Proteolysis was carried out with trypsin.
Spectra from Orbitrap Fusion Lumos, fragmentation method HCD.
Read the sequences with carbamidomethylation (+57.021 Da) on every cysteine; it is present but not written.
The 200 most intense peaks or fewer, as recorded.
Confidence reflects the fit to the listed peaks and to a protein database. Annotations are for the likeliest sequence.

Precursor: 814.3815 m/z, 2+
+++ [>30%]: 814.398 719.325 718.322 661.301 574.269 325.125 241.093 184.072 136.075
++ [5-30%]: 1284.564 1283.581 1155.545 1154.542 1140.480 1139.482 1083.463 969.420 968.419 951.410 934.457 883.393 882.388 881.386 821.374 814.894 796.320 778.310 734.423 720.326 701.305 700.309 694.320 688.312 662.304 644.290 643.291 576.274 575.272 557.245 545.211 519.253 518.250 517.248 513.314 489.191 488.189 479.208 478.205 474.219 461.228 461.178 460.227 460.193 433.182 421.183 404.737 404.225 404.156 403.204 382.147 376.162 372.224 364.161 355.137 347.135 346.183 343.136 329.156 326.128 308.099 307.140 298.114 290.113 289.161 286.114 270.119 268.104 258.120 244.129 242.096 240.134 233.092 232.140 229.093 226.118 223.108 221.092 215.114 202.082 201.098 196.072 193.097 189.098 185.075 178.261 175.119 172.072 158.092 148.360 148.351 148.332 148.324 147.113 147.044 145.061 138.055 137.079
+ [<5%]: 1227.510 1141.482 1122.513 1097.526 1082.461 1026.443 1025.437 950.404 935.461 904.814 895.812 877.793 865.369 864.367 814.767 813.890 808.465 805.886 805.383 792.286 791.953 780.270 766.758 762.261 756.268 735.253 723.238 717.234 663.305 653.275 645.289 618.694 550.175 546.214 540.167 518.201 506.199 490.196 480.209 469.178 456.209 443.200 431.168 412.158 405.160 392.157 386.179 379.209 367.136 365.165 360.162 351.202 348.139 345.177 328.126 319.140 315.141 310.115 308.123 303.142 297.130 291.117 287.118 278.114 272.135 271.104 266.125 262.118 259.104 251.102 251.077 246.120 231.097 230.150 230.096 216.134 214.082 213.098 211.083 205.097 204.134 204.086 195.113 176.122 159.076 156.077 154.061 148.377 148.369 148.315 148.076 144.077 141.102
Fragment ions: Y immonium (136.075) | Y immonium 13C (137.079) | y1-NH3 (158.092) | y1 (175.119) | y1 13C (176.122) | b3 (345.177) | y4 (404.225) | b4-H2O (456.209) | b4 (474.219) | b14-H2O(2+) (718.322) | y8 (821.374) | y9 (934.457) | y9 13C (935.461) | y10 (1097.526) | y11 (1154.542) | y11 13C (1155.545) | y12 (1283.581)
Best hit: TDKEGYITNSDGTAR, 0.90
Mods: none | Molecular formula: C66H106N20O28 | Intensity explained: 19% | Backbone bonds with an ion: 7 of 14 | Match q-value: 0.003 | Precursor neutral mass: 1626.748 Da | Stretches of unproven order: T1-K3, T8-D11, G12-A14